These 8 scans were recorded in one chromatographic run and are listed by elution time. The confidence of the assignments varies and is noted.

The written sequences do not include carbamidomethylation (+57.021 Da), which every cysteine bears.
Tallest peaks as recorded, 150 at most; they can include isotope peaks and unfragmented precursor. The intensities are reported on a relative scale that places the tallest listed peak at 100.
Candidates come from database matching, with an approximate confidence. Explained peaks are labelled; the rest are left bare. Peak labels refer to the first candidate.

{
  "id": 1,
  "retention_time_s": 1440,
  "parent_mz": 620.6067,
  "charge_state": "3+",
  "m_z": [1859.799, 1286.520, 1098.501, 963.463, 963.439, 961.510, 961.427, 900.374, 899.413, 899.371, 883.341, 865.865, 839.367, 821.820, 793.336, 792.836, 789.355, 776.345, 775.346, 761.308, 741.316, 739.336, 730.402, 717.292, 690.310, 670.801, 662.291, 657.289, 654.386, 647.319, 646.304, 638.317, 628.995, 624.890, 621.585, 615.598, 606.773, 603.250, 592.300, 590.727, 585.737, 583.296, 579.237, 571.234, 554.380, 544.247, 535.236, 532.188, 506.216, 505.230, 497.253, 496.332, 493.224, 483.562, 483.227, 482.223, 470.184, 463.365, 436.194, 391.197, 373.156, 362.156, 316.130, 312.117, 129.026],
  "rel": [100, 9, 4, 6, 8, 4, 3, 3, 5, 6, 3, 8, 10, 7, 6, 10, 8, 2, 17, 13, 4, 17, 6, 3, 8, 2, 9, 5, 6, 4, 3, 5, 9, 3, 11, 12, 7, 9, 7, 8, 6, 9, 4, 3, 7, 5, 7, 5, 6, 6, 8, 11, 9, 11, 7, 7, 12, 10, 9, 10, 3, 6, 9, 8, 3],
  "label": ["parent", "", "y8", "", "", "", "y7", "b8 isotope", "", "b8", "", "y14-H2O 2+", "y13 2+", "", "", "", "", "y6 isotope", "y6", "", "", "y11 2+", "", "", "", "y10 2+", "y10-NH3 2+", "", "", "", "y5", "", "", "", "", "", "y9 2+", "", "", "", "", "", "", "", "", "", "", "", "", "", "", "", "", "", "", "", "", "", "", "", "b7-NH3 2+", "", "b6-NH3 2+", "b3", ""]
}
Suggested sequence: [Gln->pyro-Glu]-QAEAHQNHWEENVER, probability 99%
Mods: cyclisation to pyroglutamate on the N-terminus; Chemical formula: C78H110N26O28; Precursor error: -0.0 ppm; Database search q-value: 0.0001

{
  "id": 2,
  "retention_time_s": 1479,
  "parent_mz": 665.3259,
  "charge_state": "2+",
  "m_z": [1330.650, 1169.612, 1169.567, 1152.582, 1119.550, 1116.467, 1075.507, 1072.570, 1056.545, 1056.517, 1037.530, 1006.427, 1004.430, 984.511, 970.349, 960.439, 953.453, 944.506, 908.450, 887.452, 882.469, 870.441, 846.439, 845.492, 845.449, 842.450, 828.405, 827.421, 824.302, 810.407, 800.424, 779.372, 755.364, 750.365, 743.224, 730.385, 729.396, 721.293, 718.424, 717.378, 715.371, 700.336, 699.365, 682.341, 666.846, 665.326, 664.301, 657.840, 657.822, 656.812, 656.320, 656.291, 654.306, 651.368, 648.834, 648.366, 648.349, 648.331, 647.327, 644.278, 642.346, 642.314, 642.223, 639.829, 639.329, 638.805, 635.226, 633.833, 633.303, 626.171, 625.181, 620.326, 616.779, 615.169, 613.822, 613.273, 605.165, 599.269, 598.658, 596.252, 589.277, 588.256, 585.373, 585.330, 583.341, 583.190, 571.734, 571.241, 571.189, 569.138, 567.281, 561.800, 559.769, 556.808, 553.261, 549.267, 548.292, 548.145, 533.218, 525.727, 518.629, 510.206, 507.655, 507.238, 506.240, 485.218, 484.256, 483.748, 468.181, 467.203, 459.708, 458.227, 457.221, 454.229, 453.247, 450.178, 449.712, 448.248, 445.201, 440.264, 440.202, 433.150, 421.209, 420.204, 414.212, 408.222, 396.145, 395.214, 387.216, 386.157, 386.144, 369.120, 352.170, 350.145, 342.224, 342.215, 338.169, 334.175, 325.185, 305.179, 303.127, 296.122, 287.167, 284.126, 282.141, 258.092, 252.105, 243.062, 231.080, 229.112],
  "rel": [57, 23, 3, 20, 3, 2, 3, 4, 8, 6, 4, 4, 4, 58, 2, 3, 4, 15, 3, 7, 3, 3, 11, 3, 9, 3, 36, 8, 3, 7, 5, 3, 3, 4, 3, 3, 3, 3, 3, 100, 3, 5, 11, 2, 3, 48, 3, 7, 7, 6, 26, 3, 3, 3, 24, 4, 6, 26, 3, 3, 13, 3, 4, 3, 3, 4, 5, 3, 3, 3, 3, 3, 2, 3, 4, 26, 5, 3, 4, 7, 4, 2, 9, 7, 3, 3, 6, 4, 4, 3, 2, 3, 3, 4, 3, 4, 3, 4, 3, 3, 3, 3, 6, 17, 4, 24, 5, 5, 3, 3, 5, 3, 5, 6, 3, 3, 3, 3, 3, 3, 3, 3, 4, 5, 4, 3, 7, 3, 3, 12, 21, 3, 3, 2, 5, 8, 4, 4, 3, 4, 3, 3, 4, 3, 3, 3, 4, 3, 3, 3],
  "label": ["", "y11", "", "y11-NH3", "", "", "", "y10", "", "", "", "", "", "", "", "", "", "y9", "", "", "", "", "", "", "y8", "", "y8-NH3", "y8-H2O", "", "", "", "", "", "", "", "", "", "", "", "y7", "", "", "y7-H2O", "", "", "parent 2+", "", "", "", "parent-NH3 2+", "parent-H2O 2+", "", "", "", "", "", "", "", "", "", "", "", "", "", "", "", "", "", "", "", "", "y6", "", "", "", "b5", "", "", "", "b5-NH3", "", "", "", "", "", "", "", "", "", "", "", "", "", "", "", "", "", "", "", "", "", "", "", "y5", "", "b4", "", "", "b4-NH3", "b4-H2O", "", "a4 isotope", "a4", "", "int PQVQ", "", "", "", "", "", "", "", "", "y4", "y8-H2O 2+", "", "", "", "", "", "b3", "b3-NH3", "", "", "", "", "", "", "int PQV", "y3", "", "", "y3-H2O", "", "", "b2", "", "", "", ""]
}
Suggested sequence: CPQVQPLSDTGK, probability 99%
Mods: only the fixed ones; Chemical formula: C55H92N16O20S; Precursor error: -1.7 ppm; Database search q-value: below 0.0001

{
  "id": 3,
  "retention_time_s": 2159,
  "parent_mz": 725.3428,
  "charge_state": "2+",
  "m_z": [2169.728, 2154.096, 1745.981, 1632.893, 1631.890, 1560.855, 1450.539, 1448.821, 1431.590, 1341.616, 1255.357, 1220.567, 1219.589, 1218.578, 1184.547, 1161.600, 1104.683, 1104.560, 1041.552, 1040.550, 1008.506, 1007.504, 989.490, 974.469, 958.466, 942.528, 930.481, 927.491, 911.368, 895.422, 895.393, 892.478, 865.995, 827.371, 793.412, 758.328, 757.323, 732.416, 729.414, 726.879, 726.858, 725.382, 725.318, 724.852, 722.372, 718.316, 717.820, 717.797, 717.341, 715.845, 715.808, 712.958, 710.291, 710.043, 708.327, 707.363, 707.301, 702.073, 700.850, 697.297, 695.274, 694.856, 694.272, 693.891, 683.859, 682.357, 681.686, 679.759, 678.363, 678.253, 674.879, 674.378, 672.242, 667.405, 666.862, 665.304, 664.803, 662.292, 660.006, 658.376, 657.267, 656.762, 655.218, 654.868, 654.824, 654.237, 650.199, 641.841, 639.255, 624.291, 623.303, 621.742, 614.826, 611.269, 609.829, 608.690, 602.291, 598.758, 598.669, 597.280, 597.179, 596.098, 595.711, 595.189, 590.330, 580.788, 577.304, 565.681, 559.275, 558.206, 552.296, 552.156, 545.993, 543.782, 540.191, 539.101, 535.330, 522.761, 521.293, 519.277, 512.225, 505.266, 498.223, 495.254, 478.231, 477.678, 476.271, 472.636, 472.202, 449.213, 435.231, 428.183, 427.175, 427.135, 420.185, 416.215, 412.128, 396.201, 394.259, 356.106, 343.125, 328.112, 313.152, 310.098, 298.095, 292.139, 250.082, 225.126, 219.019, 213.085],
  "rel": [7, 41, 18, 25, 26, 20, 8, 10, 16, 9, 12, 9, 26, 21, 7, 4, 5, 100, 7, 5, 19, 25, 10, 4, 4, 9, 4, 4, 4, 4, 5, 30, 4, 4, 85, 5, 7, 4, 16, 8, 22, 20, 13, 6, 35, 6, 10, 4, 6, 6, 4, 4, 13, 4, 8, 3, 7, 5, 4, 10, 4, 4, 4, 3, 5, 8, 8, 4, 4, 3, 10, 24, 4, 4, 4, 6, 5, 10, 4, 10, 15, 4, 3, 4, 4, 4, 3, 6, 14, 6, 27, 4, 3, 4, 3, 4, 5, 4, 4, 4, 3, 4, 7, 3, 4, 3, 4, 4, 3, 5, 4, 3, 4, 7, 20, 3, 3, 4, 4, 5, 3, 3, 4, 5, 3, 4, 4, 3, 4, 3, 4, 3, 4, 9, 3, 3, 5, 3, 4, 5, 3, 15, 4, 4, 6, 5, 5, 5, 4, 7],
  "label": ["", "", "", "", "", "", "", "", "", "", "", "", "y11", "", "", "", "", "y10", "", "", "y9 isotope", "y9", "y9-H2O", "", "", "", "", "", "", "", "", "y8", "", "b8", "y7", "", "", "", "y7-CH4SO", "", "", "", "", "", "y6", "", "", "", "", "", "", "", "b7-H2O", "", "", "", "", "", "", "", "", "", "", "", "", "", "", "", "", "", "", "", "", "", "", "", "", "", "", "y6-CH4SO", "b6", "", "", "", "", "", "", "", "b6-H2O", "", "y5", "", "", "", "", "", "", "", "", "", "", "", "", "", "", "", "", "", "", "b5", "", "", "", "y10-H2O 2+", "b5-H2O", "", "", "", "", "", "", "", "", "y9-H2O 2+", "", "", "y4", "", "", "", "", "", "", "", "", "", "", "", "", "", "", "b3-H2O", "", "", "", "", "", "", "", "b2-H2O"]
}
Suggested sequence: ETDPDVAVM[Oxidation]VTEK, probability 99%
Mods: oxidation on M9; Chemical formula: C60H100N14O25S; Precursor error: +0.4 ppm; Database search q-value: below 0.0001

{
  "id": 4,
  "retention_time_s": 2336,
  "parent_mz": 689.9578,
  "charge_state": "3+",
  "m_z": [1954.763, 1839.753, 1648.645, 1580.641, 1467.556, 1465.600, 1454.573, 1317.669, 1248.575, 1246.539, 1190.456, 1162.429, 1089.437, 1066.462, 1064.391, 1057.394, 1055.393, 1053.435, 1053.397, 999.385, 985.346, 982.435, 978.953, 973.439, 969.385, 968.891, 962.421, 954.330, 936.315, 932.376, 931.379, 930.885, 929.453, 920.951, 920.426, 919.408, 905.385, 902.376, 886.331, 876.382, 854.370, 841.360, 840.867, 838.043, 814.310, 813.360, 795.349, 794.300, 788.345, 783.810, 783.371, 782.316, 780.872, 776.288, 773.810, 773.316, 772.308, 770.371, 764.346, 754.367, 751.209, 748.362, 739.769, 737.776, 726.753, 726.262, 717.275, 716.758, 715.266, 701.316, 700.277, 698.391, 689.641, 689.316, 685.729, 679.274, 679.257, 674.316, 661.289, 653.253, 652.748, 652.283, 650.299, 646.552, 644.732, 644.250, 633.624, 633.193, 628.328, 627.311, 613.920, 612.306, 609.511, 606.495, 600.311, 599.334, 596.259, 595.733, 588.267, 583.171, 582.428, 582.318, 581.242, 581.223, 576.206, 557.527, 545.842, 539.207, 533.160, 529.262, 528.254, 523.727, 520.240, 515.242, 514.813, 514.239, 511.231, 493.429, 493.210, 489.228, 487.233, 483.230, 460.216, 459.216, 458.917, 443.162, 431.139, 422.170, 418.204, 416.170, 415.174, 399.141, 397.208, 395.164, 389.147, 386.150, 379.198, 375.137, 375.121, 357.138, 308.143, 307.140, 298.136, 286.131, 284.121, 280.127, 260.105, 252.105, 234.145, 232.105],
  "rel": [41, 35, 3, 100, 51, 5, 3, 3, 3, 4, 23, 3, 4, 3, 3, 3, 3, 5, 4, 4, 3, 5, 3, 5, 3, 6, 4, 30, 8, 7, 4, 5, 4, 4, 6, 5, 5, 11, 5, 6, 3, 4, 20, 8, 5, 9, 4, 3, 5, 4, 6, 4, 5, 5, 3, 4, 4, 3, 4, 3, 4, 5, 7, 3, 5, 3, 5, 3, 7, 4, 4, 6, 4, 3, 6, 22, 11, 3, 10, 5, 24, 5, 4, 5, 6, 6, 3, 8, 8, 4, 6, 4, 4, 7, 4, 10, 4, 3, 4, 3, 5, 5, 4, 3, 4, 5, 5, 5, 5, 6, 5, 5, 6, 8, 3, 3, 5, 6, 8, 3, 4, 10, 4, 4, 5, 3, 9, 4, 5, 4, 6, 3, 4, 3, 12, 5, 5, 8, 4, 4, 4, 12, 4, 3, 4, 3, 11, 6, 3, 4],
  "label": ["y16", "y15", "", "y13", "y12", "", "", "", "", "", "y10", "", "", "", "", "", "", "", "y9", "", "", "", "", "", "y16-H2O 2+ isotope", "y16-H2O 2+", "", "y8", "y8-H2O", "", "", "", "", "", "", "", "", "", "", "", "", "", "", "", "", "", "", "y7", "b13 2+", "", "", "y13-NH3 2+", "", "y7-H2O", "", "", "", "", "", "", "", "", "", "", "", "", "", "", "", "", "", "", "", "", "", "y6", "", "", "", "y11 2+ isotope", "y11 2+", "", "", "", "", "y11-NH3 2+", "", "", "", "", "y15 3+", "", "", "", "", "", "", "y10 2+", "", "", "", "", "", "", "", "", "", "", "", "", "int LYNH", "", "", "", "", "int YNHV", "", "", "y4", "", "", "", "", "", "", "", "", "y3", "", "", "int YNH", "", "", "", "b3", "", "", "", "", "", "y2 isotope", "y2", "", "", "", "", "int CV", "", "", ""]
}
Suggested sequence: IDCVLYNHVCDGEADCK, probability 50%; alternatively IDCVIYNHVCDGEADCK, probability 50%
The I/L forms fit the peaks equally well.

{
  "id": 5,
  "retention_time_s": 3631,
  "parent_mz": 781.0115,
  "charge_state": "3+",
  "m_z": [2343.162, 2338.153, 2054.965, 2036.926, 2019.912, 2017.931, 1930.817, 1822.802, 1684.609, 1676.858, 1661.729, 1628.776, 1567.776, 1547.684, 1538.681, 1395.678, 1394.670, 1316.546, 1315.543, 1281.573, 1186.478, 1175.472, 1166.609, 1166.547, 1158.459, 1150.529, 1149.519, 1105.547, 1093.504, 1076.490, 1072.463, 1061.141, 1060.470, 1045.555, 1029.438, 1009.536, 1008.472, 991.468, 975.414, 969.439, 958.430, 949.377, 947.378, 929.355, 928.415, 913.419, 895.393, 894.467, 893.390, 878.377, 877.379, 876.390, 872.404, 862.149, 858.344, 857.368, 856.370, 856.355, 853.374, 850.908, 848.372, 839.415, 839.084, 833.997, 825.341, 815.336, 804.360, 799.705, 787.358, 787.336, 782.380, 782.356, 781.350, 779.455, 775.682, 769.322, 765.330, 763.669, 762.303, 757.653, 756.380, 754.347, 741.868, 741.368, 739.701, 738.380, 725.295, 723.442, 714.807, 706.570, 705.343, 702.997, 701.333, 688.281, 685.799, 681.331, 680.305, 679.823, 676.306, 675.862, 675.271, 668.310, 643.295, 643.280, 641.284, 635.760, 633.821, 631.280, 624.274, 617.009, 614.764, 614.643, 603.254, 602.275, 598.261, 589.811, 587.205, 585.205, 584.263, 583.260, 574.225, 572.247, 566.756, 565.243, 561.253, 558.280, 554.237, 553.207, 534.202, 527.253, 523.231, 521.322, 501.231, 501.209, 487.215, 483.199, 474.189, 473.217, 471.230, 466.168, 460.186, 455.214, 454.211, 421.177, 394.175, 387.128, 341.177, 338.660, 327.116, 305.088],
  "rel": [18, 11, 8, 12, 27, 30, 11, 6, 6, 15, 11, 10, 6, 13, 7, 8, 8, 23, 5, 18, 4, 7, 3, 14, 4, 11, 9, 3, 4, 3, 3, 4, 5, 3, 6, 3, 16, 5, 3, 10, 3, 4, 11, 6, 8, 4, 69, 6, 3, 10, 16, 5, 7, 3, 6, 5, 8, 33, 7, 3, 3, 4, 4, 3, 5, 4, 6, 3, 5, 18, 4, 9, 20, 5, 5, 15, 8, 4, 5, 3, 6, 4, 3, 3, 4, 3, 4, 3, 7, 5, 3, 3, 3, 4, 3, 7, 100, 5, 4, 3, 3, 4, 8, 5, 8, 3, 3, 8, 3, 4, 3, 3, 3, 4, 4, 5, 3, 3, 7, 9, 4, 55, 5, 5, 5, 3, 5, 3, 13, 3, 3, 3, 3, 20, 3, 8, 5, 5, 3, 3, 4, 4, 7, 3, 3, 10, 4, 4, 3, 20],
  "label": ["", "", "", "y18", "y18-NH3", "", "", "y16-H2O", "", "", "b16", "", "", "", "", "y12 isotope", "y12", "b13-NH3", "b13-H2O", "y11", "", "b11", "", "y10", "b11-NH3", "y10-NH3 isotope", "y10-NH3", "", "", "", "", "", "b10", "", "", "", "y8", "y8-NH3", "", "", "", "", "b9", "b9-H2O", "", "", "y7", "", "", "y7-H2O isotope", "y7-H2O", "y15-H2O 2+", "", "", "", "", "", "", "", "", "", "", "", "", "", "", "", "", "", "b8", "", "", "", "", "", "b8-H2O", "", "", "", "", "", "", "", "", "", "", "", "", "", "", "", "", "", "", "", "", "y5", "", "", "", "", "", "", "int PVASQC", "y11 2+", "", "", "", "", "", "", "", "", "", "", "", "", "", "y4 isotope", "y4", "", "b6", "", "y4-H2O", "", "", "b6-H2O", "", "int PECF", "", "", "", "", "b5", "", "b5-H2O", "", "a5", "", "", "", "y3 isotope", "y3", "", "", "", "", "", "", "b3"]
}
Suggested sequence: CGSPVASQCIDGTLNTPECFK, probability 99%
Mods: only the fixed ones; Chemical formula: C96H153N27O35S3; Precursor error: -2.5 ppm; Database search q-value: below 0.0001

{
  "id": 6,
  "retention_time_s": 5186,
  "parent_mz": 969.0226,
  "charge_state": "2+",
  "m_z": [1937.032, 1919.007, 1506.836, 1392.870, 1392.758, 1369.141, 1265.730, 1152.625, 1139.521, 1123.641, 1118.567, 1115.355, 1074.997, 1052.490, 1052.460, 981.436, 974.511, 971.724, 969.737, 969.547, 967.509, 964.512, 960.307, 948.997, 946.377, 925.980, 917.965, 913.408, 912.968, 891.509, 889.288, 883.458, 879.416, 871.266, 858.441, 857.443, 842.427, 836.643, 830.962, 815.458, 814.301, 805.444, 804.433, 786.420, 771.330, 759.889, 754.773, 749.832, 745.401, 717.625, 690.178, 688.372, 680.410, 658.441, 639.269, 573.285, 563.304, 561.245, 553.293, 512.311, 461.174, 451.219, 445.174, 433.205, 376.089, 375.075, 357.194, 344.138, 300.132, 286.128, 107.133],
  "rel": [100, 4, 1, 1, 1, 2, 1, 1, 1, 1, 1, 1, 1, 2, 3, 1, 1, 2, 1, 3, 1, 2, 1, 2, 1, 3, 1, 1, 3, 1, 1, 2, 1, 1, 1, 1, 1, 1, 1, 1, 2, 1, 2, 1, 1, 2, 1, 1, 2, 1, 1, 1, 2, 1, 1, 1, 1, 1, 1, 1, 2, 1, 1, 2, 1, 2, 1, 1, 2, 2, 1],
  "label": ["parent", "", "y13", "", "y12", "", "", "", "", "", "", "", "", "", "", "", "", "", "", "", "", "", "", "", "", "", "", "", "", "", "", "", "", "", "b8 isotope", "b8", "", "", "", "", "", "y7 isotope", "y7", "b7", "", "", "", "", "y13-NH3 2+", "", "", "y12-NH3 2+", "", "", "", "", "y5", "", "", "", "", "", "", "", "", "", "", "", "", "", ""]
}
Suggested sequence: LPYGNQLALYQILESSK, probability 60%

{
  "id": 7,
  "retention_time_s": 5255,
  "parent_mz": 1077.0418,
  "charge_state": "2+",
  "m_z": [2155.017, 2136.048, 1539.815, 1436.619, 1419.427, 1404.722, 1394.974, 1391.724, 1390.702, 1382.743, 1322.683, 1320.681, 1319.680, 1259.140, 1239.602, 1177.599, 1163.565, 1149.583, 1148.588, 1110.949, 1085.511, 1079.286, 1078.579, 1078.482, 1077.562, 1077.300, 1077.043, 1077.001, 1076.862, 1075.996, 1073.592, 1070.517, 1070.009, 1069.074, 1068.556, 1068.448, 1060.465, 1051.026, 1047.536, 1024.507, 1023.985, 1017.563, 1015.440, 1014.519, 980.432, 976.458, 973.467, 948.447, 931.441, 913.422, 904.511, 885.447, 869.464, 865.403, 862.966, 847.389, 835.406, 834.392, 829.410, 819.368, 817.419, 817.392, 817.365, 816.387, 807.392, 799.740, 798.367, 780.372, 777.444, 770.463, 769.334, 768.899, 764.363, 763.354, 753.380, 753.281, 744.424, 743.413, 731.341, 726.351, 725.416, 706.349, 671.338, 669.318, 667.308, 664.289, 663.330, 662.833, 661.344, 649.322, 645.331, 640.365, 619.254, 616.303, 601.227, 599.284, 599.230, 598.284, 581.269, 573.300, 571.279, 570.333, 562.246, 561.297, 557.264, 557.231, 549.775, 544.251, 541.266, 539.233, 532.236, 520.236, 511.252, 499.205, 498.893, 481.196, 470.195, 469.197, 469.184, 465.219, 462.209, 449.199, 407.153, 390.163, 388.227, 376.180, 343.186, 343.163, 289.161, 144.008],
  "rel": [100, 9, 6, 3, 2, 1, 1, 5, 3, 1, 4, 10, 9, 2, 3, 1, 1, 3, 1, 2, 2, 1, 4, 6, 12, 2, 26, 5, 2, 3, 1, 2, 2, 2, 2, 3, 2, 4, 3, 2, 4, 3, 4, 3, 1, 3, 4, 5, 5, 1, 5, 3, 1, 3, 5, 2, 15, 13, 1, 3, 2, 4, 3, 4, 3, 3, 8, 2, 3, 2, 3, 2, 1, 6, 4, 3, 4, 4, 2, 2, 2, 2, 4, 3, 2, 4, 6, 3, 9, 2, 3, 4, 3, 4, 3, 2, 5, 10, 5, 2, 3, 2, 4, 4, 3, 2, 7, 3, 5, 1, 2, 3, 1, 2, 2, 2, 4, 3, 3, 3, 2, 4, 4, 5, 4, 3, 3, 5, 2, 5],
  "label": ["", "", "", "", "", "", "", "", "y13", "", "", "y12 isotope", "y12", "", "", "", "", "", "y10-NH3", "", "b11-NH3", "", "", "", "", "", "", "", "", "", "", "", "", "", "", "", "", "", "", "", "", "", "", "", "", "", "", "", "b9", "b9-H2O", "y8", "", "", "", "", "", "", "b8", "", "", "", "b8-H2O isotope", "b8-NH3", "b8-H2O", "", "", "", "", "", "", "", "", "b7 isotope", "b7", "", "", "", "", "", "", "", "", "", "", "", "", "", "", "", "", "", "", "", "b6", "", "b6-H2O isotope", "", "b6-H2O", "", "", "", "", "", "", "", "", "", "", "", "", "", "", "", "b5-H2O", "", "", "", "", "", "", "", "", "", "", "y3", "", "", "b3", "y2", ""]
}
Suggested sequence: DQVSSVFAPGNFQGFALVNR, probability 90%
Mods: none; Chemical formula: C97H145N27O29; Precursor error: -0.5 ppm; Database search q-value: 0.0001

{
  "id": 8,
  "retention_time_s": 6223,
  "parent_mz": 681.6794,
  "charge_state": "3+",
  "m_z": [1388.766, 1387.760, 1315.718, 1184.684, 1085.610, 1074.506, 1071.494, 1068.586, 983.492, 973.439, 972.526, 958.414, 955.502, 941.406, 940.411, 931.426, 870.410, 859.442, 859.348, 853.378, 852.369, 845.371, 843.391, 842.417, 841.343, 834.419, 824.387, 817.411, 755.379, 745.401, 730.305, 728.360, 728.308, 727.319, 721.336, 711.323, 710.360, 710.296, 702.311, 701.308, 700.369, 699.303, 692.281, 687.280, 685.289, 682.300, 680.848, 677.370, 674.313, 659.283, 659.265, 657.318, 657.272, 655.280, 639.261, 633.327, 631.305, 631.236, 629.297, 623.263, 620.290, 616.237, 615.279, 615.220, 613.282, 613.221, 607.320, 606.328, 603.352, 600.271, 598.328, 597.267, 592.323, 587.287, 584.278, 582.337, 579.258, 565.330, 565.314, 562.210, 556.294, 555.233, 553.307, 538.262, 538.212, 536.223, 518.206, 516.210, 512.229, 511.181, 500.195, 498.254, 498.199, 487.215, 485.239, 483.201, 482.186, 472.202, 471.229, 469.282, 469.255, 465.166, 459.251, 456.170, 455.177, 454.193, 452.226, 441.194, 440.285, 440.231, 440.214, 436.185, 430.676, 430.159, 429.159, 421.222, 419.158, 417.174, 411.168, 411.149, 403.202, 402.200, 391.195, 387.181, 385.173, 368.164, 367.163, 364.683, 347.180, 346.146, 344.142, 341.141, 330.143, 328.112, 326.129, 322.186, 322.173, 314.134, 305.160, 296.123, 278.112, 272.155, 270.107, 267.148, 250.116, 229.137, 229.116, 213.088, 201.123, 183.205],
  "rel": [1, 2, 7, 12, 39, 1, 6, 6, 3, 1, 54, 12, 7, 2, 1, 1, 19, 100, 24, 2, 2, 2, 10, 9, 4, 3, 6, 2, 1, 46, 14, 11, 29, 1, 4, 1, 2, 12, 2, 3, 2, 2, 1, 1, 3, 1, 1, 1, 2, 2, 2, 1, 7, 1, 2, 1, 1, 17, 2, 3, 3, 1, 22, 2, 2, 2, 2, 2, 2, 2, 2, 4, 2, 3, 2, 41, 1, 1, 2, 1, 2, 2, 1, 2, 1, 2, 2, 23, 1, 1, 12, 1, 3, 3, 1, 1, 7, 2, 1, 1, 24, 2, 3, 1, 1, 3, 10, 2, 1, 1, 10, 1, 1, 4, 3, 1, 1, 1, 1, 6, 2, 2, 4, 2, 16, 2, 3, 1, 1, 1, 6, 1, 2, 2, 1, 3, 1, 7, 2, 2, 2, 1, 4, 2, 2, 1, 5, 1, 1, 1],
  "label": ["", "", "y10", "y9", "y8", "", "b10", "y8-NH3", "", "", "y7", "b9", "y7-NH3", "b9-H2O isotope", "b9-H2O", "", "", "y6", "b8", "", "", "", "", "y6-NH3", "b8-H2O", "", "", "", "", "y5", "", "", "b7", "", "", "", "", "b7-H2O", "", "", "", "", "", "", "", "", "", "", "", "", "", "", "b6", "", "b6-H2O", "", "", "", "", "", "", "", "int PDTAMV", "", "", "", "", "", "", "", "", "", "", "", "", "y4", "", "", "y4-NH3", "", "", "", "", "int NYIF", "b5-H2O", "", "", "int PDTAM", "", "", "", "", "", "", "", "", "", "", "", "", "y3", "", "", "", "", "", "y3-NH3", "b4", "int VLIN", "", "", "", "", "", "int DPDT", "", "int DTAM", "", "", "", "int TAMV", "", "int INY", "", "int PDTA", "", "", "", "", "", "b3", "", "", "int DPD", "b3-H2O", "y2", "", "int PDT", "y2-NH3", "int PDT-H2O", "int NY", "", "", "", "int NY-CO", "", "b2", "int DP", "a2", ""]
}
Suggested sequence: DLDPDTAMVLINYIFFR, probability 99%
Mods: none; Chemical formula: C95H143N21O27S; Precursor error: -0.9 ppm; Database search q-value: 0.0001

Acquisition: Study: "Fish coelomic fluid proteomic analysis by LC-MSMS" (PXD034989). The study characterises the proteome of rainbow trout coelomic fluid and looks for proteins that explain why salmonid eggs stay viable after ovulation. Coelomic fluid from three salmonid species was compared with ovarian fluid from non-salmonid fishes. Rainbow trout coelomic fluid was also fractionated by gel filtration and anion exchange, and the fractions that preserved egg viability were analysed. Digestion was done with trypsin. Instrument of acquisition: timsTOF Pro.